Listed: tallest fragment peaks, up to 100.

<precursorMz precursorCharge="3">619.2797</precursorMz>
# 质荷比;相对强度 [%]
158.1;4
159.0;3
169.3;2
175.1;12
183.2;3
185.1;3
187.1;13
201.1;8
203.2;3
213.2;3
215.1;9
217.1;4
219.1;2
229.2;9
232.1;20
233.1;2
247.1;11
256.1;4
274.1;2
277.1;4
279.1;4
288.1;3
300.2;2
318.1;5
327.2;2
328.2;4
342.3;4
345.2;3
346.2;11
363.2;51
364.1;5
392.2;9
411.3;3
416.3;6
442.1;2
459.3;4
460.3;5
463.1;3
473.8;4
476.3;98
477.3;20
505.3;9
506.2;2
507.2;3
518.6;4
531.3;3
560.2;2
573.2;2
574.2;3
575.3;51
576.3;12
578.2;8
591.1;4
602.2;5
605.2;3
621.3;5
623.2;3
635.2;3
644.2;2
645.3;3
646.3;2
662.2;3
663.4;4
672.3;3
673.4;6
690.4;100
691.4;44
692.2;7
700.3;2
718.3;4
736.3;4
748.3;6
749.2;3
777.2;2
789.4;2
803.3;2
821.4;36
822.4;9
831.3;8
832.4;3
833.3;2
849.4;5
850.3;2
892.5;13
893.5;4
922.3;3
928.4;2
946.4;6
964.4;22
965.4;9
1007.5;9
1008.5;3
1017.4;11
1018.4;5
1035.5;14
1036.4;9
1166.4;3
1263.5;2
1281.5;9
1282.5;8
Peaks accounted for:
* 175.1 = y1
* 232.1 = y2
* 363.2 = y3
* 476.3 = y4
* 575.3 = y5
* 690.4 = y6
* 229.2 = b2
* 342.3 = b3
* 1166.4 = b11
* 1281.5 = b12
* 158.1 = y1-NH3
* 215.1 = y2-NH3
* 345.2 = y3-H2O
* 346.2 = y3-NH3
* 459.3 = y4-NH3
* 672.3 = y6-H2O
* 673.4 = y6-NH3
* 1263.5 = b12-H2O
* 201.1 = a2
* 364.1 = y3+i
* 477.3 = y4+i
* 691.4 = y6+i
* 1282.5 = b12+i
Candidate: LDLM(+15.99)DAGTDAM(+15.99)DVLMGR
Match confidence: 99%
PTMs: oxidation on M4 and oxidation on M11
Calculated mass: 1854.8162 Da
Mass error: +0.6 ppm
Backbone bonds with an ion: 8 of 16
Neutral mass: 1854.817 Da

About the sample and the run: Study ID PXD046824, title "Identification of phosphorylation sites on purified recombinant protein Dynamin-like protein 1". Source organism: Homo sapiens. Sample details: material: purified recombinant Drp1 protein; extract: in-gel trypsin digest. The instrument in this experiment was Orbitrap Fusion. The fragment scans are low resolution (about ±0.5 m/z).